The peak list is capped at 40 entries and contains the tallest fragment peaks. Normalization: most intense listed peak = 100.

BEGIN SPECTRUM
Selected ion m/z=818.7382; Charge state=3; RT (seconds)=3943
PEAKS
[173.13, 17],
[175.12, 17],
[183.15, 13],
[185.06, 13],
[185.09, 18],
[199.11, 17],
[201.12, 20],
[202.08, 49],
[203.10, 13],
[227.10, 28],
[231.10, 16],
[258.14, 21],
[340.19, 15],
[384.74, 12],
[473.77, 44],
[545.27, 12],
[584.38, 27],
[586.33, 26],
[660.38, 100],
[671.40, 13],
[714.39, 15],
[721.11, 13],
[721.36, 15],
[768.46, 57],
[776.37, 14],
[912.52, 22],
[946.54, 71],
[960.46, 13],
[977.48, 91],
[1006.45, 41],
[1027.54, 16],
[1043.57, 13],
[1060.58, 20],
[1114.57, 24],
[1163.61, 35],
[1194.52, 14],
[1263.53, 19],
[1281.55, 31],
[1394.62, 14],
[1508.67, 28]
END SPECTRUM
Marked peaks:
- 946.54: y8
- 473.77: y8²⁺
- 1060.58: y9
- 231.10: b2
- 1006.45: b8
- 1194.52: b10
- 1281.55: b11
- 1394.62: b12
- 1508.67: b13
- 258.14: y2-H2O
- 1043.57: y9-NH3
- 1263.53: b11-H2O
- 203.10: a2
Best match: TEFDREIDMGSLNPGKQLFEK, very likely
PTMs: none
Intensity explained: 33%
Bond coverage: 6 of 20
Protein: Hexokinase-2 (Hk2, O08528)
Location: 275-295
Precursor neutral mass: 2453.193 Da
Residues the ladder does not order: T1-E2, F3-D8, M9-G10, P14-K21

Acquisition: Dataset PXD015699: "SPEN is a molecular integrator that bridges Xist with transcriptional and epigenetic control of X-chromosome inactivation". Derived from Mus musculus. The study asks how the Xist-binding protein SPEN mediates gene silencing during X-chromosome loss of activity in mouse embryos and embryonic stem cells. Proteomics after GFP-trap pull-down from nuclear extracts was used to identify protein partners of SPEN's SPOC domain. Conditions of this sample: material: nuclear extract; extract: GFP-trap immunoprecipitate. The proteins had been digested by trypsin. Instrument and fragmentation method: Q Exactive HF-X, HCD.